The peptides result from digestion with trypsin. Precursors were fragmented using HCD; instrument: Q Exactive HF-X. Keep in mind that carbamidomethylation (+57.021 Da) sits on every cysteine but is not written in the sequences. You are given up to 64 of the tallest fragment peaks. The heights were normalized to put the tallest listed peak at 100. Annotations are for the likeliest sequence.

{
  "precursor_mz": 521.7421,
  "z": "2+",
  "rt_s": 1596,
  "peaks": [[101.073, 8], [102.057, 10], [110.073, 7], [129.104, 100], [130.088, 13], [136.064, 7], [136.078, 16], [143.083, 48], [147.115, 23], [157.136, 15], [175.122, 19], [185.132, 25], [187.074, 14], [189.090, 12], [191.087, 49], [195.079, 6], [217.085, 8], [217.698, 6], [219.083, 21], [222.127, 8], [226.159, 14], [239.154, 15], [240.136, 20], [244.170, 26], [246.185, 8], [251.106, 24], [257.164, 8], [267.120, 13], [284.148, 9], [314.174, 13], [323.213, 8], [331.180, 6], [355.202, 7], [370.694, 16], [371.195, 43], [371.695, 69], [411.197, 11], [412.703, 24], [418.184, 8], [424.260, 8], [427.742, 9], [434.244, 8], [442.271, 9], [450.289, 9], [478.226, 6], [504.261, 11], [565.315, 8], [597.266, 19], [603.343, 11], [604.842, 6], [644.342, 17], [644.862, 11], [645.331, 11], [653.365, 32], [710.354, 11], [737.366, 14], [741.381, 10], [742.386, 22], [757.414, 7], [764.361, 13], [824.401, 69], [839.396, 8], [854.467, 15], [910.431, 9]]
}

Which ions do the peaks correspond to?
y1 at 175.12; a2 at 191.09; b2 at 219.08; y7(2+) at 412.70; y3 at 450.29; y8(2+) at 478.23; y4 at 565.32; y6 at 737.37; y7 at 824.40

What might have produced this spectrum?
SMSGDDFKR
Probability: 0.99

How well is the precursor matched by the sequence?
The error is +14.1 ppm, given a calculated m/z of 521.7347.

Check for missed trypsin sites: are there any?
Missed after K8; count 1.

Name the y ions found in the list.
y1, y3, y4, y6, y7 and y8.